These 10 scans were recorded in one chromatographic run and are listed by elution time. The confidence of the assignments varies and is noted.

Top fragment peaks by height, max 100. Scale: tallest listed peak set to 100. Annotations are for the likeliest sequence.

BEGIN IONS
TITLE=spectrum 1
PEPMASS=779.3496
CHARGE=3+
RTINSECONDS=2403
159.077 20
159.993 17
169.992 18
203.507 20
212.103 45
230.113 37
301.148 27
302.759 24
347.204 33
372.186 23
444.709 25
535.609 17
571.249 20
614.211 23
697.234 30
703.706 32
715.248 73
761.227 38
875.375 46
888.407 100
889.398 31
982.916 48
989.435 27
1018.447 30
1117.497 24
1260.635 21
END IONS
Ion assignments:
347.20 y3 +TAR
888.41 y8
444.71 y8(2+)
989.44 y9 +T
1117.50 y10 +Q
875.38 y15(2+)
982.92 y17(2+) +SQ
1018.45 y18(2+) +A
159.08 b2 +AS
230.11 b3 +A
301.15 b4 +A
372.19 b5 +A
212.10 b3-H2O
Possible identities:
#1 ASAAASQPQQQEQTPAEEDTAR with a sodium ion in place of a proton (+21.982 Da) (unlocalised) (prob. 40%)
#2 another sequence or form (prob. 60%)

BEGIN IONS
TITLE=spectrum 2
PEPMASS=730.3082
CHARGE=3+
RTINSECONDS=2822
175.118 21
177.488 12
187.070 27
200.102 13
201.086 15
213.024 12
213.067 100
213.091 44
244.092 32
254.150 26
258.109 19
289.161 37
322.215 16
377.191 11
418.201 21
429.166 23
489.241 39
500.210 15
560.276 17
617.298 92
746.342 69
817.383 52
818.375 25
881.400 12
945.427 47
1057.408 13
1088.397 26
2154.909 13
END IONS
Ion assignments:
175.12 y1 +R
289.16 y3 +GG
418.20 y4 +E
489.24 y5 +A
560.28 y6 +A
617.30 y7 +G
746.34 y8 +E
817.38 y9 +A
945.43 y11 +GA
429.17 b6
500.21 b7 +A
1057.41 b14
187.07 int AD
200.10 int GAA
201.09 int AE
244.09 int GAD
258.11 int AAN(+0.98)
Possible identities:
#1 GGADGAAN(+0.98)GAADGAGEGAAEGAAEGGR picked at isotope +1 (prob. 85%)
#2 another sequence or form (prob. 15%)
Chemical formula: C83H130N30O40; Calculated monoisotopic mass: 2186.9061 Da; Matched intensity: 65%

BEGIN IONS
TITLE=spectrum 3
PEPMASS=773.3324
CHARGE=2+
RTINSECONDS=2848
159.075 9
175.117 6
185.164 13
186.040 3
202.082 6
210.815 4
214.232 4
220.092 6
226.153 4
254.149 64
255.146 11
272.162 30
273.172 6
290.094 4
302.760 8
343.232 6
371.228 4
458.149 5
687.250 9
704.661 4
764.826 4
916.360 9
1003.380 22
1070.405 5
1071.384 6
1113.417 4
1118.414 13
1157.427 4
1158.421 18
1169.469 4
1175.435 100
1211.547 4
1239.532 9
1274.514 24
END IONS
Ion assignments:
220.09 y2 +NS
458.15 y4 +E(+21.98)S
687.25 y6 +TQ
916.36 y8 +TQ
1003.38 y9 +S
1118.41 y10 +D
1175.44 y11 +G
1274.51 y12 +V
159.08 b2 +AS
272.16 b3 +L
371.23 b4 +V
1239.53 b12
202.08 y2-H2O
290.09 y3-NH3
1157.43 y11-H2O
1158.42 y11-NH3
254.15 b3-H2O
343.23 a4
1211.55 a12
764.83 precursor-NH3(2+)
Possible identities:
#1 ASLVGDSTQTQESNS + a sodium ion in place of a proton (+21.982 Da) (site open) (prob. 90%)

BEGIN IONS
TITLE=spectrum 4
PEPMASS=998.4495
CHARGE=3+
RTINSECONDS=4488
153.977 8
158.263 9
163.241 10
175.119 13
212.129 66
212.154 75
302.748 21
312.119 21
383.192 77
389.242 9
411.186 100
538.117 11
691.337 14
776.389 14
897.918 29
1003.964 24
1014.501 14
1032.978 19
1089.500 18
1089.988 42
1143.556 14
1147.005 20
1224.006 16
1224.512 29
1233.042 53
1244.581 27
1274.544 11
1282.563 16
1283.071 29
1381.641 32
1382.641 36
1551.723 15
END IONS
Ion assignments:
175.12 y1 +R
1014.50 y8
1143.56 y9 +E
1244.58 y10 +T
1381.64 y11 +H
691.34 y11(2+)
776.39 y13(2+) +AV
897.92 y16(2+) +GAD
1003.96 y18(2+) +PD
1089.50 y21(2+) +GGG
1147.01 y22(2+) +D
1233.04 y24(2+) +GD
1282.56 y25(2+) +V
1224.51 y24-NH3(2+)
312.12 b3-NH3
411.19 b4-NH3
1283.07 y25(2+) M+1
1382.64 y11 M+1
Possible identities:
#1 QEAVVGDDGGGPDGADAVHTEQQQQQQAR picked at isotope +2 (prob. 80%)
#2 Q(+0.98)EAVVGDDGGGPDGADAVHTEQQQQQQAR picked at isotope +1 (prob. 10%)

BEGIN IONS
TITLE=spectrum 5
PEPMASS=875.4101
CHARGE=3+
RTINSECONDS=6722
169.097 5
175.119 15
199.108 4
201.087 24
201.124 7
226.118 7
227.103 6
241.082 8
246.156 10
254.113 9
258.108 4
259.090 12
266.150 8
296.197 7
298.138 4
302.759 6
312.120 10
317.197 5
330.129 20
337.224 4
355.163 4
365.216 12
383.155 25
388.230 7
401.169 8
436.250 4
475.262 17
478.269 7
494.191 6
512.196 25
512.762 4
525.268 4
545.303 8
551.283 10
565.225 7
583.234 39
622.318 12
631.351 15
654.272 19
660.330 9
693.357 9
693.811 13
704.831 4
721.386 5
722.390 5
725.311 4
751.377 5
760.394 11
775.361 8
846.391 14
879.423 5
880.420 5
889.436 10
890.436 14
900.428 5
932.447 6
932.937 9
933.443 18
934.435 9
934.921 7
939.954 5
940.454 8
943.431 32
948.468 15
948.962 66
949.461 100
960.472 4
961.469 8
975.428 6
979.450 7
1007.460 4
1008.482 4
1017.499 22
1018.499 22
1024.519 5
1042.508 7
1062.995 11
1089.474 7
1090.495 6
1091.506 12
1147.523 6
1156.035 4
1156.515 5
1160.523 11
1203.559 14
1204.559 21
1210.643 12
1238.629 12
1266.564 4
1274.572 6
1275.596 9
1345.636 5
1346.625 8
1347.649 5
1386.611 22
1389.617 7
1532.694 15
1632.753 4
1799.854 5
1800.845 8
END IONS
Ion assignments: none made
Possible identities: unidentified

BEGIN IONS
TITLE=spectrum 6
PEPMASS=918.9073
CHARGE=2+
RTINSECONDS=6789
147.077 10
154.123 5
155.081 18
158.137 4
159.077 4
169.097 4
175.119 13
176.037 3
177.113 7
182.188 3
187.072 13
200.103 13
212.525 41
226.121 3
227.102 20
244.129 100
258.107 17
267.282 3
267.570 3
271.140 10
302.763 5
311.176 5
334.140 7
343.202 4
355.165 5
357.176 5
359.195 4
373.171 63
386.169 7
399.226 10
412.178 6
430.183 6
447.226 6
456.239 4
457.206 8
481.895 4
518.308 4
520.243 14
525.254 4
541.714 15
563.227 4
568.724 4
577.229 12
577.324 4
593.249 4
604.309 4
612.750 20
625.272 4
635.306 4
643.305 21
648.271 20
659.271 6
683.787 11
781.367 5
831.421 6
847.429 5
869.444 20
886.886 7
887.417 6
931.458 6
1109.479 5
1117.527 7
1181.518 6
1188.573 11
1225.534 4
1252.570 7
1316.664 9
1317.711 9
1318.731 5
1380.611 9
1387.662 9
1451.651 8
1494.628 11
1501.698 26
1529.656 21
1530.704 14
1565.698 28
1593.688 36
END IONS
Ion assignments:
147.08 y2 +GA
244.13 y3 +P
343.20 y4 +V
1181.52 y14
1252.57 y15 +A
1380.61 y16 +Q
1451.65 y17 +A
187.07 b2 +DA
258.11 b3 +A
386.17 b4 +Q
457.21 b5 +A
1494.63 b17
1593.69 b18 +V
226.12 y3-H2O
1117.53 y14-CH4SO
1387.66 y17-CH4SO
159.08 a2
1565.70 a18
200.10 int AAG
271.14 int AAQ
Possible identities:
#1 DAAQAQADAAM(+15.99)AAAAAGVPGA + a sodium ion in place of a proton (+21.982 Da) (site open) (prob. 40%)
#2 another sequence or form (prob. 60%)

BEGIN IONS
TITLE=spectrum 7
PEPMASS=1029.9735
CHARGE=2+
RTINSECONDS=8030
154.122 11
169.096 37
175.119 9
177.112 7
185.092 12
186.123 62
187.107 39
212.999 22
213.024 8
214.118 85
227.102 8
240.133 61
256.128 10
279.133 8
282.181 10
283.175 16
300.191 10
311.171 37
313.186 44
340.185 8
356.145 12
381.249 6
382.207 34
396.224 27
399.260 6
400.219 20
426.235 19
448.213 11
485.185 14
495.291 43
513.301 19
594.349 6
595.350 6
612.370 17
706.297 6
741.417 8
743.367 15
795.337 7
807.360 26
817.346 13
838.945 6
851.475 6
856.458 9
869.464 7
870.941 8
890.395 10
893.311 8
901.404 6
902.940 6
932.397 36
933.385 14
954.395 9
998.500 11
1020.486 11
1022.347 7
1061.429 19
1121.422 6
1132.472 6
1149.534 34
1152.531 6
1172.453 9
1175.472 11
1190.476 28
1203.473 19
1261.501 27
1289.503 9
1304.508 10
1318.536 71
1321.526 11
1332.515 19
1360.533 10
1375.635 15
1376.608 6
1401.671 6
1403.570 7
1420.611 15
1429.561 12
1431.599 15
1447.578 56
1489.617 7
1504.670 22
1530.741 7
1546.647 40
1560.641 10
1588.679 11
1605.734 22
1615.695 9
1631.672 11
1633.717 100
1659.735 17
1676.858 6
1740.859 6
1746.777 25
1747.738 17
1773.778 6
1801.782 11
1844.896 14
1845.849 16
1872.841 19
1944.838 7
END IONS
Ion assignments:
187.11 y2 +AP
426.24 y5 +PAA
1061.43 y10
1190.48 y11 +E
1261.50 y12 +A
1318.54 y13 +G
1447.58 y14 +E
1546.65 y15 +V
1659.74 y16 +L
1746.78 y17 +S
1845.85 y18 +V
214.12 b2 +NV
313.19 b3 +V
400.22 b4 +S
513.30 b5 +L
612.37 b6 +V
741.42 b7 +E
869.46 b9 +GA
1149.53 b11 +EE(+21.98)
1375.64 b13 +PE
1504.67 b14 +E
1633.72 b15 +E
1872.84 b18 +PAA
169.10 y2-H2O
240.13 y3-H2O
311.17 y4-H2O
1429.56 y14-H2O
382.21 b4-H2O
495.29 b5-H2O
595.35 b6-NH3
1615.70 b15-H2O
186.12 a2
227.10 int PE
282.18 int VSL-H2O
300.19 int VSL
356.15 int PEE
399.26 int VVSL
485.19 int PEEE
Possible identities:
#1 NVVSLVEGAEEPEEEPAAAP plus a sodium ion in place of a proton (+21.982 Da), site not determined (prob. 90%)

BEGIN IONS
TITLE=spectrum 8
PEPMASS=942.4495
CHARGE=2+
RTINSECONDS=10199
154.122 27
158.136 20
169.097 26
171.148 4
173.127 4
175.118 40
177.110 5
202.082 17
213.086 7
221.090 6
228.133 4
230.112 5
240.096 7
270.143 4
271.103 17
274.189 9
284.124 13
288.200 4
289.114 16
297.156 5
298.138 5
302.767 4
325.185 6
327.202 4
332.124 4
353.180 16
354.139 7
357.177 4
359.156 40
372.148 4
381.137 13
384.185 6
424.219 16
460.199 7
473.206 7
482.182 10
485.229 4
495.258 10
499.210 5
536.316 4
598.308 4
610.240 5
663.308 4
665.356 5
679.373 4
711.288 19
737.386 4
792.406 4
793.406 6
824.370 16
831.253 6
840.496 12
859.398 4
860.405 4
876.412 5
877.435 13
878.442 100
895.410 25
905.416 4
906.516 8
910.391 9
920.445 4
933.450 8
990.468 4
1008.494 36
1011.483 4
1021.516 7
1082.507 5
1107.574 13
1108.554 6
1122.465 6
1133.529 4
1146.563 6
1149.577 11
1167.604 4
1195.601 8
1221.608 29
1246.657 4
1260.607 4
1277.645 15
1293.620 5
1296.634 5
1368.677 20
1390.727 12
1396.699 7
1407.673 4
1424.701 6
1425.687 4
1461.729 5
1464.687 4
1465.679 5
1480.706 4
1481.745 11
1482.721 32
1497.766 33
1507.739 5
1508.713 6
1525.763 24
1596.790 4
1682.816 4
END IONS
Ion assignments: none made
Possible identities: no confident match

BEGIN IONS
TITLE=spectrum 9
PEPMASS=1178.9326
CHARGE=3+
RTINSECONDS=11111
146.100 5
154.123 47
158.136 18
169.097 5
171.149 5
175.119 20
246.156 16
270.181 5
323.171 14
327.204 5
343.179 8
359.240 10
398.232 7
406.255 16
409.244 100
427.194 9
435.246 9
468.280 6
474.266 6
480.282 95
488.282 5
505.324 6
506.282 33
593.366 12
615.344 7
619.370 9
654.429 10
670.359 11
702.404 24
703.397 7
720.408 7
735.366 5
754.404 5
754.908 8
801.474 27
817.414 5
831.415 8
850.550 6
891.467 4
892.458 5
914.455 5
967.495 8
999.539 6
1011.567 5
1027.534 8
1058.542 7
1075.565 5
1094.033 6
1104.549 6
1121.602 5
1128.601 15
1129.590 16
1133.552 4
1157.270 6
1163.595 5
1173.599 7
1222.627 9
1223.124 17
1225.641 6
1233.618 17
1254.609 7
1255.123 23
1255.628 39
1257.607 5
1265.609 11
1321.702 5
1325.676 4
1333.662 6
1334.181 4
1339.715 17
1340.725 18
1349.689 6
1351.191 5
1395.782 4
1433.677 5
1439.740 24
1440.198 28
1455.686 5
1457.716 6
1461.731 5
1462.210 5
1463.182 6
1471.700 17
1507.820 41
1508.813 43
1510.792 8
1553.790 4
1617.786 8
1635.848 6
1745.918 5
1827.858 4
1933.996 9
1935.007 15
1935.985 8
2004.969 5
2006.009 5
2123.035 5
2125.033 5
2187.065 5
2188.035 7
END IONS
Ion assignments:
175.12 y1 +R
246.16 y2 +A
488.28 y4 +LE
1233.62 y10
1461.73 y25(2+)
1553.79 y27(2+) +AL
1457.72 b26-H2O(2+)
Possible identities:
#1 ELSPALANRFTTVWVPAMEDAEEM(+15.99)RAILEAR picked at isotope +2 (prob. 30%)
#2 ELSPALANRFTTVWVPAM(+15.99)EDAEEMRAILEAR picked at isotope +2 (prob. 20%)
#3 another sequence or form (prob. 50%)

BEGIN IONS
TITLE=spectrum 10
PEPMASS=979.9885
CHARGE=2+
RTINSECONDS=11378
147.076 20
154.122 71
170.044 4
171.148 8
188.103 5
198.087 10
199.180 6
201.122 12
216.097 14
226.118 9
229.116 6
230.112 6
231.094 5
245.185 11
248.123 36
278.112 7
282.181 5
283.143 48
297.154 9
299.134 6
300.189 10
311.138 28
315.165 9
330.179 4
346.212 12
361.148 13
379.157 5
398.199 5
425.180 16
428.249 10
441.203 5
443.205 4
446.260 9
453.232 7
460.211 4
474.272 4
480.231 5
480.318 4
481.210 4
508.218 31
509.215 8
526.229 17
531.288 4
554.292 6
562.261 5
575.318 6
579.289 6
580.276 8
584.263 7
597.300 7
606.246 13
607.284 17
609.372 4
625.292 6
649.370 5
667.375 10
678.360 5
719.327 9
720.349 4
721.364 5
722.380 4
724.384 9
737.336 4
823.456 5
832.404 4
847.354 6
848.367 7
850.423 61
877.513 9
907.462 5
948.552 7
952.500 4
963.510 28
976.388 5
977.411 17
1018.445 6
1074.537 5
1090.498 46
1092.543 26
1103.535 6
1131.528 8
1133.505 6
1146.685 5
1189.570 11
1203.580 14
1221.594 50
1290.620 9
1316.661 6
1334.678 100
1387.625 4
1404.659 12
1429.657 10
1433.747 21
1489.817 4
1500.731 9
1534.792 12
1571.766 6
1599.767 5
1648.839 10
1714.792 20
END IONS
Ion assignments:
245.19 y2 +LI
1221.59 y11
1334.68 y12 +I
1433.75 y13 +V
1534.79 y14 +T
1648.84 y15 +N
311.14 b2 +FY
425.18 b3 +N
526.23 b4 +T
625.29 b5 +V
1018.45 b8 +IE(+21.98)E
1131.53 b9 +L
1429.66 b12 +PSN
1599.77 b14 +VA
1714.79 b15 +D
1203.58 y11-H2O
1316.66 y12-H2O
508.22 b4-H2O
607.28 b5-H2O
283.14 a2
597.30 a5
1103.54 a9
1571.77 a14
297.15 int NTV-H2O
299.13 int PSN
315.17 int NTV
361.15 int YNT-H2O
379.16 int YNT
428.25 int NTVI
584.26 int PSNVAD
Possible identities:
#1 FYNTVIEELPSNVADLI and a sodium ion in place of a proton (+21.982 Da), position not fixed by the fragments (prob. 90%)

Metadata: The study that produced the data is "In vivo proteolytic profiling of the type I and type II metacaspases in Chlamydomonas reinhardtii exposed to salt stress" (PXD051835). Organism of origin: Chlamydomonas reinhardtii. Cell lysis, protein N-termini and lysines butyrylated with light (wild type) or heavy 13C4 (mutant) NHS-butyrate, 1:1 mixing, ArgC-like trypsin digestion, SCX N-terminal peptide enrichment, methionine oxidation; nanoLC C18, Q Exactive HF DDA top-8. Experimental condition: material: cells; extract: N-terminal peptides enriched by strong cation exchange; mix: wild type (light label) and metacaspase mutant (heavy label). Proteins were subjected to digestion with trypsin. MS2 spectra: HCD, acquired on Q Exactive HF.